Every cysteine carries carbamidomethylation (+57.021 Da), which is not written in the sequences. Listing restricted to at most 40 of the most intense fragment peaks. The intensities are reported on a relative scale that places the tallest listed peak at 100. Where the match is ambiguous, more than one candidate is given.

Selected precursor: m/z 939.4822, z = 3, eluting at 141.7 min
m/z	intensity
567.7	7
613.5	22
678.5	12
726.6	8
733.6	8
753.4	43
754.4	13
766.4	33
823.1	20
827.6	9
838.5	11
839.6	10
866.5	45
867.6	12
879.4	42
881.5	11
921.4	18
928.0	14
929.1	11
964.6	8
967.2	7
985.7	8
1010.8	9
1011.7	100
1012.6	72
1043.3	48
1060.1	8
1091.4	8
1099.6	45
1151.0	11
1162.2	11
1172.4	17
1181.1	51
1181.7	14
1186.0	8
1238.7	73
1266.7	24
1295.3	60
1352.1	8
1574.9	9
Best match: LNLDYLDLVLIHQPYNDVYGSWR[Label:13C(6)15N(4)] - 50%; alternatively LNLDYIDLVLIHQPYNDVYGSWR[Label:13C(6)15N(4)] - 50%
Observed mass: 2815.425 Da
Marked peaks for the first candidate: 678.5 is y5; 1266.7 is y10; 766.4 is y12++; 823.1 is y13++; 879.4 is y14++; 985.7 is y16++; 1043.3 is y17++; 1099.6 is y18++; 733.6 is y18+++; 1181.1 is y19++; 1238.7 is y20++; 1295.3 is y21++; 1352.1 is y22++; 1011.7 is b17-H2O++

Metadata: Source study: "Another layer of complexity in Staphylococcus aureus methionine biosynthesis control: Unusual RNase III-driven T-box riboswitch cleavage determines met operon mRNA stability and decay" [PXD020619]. This one is from Staphylococcus aureus subsp. aureus str. Newman. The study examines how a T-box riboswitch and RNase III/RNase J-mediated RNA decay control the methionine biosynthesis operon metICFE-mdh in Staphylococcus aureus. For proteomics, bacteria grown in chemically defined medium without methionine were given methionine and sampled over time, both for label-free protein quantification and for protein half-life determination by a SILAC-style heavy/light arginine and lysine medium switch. For digestion, trypsin was used. The fragments were produced by CID. Expect fragment mass errors of up to 0.5 m/z.